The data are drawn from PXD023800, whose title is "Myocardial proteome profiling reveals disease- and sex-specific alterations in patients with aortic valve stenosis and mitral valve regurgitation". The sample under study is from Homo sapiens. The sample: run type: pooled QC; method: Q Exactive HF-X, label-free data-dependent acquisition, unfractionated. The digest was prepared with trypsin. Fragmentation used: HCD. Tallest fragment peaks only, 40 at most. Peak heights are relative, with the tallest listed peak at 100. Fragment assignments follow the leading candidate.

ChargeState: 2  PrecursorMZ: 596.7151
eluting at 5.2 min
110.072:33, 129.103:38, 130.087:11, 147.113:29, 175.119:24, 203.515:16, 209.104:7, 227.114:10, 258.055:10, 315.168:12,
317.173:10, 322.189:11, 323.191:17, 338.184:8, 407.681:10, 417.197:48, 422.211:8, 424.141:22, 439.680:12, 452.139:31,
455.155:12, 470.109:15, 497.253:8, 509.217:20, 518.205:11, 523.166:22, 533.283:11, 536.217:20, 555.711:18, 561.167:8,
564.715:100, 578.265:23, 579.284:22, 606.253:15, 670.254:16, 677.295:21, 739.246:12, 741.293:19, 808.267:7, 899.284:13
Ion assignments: 147.113 (y1) | 670.254 (y5) | 741.293 (y6) | 439.680 (y7^2) | 258.055 (b2) | 452.139 (b4) | 523.166 (b5) | 739.246 (b7) | 899.284 (b8) | 129.103 (y1-H2O) | 130.087 (y1-NH3) | 606.253 (y5-CH4SO) | 677.295 (y6-CH4SO) | 407.681 (y7-CH4SO^2) | 424.141 (a4) | 564.715 (p-CH4SO^2) | 110.072 (imm H)
First choice: C[Carbamidomethyl]N[Ammonia-loss]GHASEC[Carbamidomethyl]M[Oxidation]K (0.75)
Neutral mass: 1191.416 Da